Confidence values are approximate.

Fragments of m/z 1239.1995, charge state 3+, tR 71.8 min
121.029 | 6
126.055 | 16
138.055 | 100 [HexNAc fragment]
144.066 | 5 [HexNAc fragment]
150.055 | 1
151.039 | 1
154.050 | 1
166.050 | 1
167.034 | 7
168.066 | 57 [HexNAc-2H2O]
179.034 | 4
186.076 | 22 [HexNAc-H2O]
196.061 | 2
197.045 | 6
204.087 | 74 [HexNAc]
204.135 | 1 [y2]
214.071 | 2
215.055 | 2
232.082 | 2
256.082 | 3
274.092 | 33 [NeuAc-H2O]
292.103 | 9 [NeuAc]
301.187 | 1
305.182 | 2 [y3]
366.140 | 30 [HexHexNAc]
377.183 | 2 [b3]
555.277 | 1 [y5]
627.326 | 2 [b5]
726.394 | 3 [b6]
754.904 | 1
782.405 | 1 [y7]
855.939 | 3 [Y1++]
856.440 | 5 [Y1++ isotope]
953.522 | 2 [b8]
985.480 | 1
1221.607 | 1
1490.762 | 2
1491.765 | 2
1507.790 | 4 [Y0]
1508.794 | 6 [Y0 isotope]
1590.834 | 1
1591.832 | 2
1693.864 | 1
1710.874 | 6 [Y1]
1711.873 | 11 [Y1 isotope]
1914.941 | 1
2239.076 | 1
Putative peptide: TFQIHVNISYTGK plus an N-glycan near 2206 Da; its composition is open, taking the precursor as the M+2 isotope peak
Match confidence: good
Lower-ranked matches: none
Measured neutral mass: 3714.577 Da

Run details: Protease used: trypsin. The spectra come from Q Exactive, and fragmentation was by HCD.